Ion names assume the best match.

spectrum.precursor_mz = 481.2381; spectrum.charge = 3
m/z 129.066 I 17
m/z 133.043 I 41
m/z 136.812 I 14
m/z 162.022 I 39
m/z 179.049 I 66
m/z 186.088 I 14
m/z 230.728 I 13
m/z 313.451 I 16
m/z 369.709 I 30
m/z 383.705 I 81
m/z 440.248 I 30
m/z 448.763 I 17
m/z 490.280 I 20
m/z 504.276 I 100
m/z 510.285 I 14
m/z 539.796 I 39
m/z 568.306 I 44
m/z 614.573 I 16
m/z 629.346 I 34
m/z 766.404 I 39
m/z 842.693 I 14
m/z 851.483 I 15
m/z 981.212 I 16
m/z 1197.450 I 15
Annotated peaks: 179.049 y1 +C(+57.02), 629.346 b5, 766.404 b6 +H, 383.705 b6^2, 440.248 b7^2 +I, 504.276 b8^2 +Q, 539.796 b9^2 +A, 568.306 b10^2 +G, 129.066 internal AG, 186.088 internal GQ, 133.043 immonium C(cam)
Shortlist:
1) MREIVHIQAGQC(+57.02), probability 50%
2) MREIVHLQAGQC(+57.02), probability 50%
The I/L forms fit the peaks equally well.

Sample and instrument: The protease used was Asp-N. Fragmentation: HCD; instrument: Orbitrap Exploris 480.